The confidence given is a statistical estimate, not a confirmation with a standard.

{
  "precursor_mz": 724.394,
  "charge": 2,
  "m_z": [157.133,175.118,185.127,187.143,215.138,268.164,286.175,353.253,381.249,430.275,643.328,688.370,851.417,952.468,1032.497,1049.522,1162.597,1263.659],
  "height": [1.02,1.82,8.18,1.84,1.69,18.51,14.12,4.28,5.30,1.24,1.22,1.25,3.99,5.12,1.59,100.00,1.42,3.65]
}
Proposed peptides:
1) ATLLFERQQWR (prob. 0.70)
2) ALTLFERQQWR (prob. 0.20)
Assignments for the leading candidate:
- 175.12: y1
- 187.14: internal-TL-CO
- 215.14: internal-TL
- 268.16: b3-H2O
- 286.18: b3
- 381.25: b4-H2O
- 1032.50: y7-NH3
- 1049.52: y7
- 1162.60: y8

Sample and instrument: The sample comes from Homo sapiens. The sample: strain: HCT116; material: cells; treatment: doxorubicin and biotin; dose: doxorubicin 1 µM; biotin 50 µM; time: 24 h; medium: McCoy's 5A with dialyzed FBS; extract: streptavidin enrichment of biotinylated proteins. Cleavage enzyme: trypsin. Instrument | Q Exactive. Charge deconvolution was applied to those fragments whose charge was readable.